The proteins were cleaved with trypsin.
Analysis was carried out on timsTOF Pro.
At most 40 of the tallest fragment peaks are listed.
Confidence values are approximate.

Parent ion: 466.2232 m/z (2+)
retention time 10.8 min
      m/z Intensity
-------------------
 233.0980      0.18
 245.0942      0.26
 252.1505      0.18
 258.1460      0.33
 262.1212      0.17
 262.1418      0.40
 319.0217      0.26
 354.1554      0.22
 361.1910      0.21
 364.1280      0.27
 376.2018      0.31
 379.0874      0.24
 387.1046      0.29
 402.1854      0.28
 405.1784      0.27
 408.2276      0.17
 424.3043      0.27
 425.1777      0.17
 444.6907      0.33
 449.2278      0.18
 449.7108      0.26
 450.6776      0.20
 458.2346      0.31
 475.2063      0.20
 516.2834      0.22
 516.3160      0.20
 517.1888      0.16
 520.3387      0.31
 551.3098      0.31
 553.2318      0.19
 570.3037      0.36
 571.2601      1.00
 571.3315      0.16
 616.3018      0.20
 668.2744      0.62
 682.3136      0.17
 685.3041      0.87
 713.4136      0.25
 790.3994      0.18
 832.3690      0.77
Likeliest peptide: VFNYC[Carbamidomethyl]TK
Match probability: 0.85
Calculated monoisotopic mass: 930.4269 Da; Precursor mass error: +5.3 ppm; Matched intensity: 29%; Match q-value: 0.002; Source protein: Rhoptry neck protein 4 (PBANKA_0932000, A0A509AKE3); Order not fixed by the main ion series: Y4-K7
Matched peaks:
361.1910: b3
571.2601: y4
668.2744: y5-NH3
685.3041: y5
832.3690: y6